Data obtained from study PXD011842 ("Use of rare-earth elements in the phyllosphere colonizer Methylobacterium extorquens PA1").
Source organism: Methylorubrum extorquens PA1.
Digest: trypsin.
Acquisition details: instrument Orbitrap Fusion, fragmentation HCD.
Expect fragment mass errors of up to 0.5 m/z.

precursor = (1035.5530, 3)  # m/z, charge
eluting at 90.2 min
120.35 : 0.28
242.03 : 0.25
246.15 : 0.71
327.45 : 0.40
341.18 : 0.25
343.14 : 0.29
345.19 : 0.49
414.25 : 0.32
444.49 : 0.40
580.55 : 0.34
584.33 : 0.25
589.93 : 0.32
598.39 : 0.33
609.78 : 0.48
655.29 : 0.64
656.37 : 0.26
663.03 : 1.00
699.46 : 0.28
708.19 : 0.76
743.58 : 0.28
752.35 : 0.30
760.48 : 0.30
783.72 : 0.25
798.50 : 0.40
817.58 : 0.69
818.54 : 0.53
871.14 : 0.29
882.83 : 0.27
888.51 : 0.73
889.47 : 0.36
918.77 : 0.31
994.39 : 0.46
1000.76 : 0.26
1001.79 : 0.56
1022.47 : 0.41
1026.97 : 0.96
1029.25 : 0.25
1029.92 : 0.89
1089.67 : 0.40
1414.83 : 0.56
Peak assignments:
708.19: y14^2
888.51: y9
246.15: y2
817.58: y8
655.29: b8
1414.83: y14
1001.79: y10
345.19: y3
444.49: y4
889.47: y9 M+1
414.25: b5
760.48: y7
752.35: b9
743.58: y15^2
120.35: immonium F
656.37: b8 M+1
242.03: b3
584.33: b7
1029.25: precursor-H2O^3
Assignment: VAAATGLAPENVTFIYAPTQSLAGSTQVVAR with an M+1 precursor, 0.90
Modified residues: none
Calculated mass: 3102.6350 Da
Intensity explained: 48%
Bonds covered: 14 of 30
Protein: Methenyltetrahydromethanopterin cyclohydrolase (mch, A0A1P8QVI0)
Residues: 161-191
Protein's organism: Methylorubrum extorquens
Order taken from the database: V1-A3, A4-T5, G6-L7, E10-Y16, P18-S21, S25-Q27, A30-R31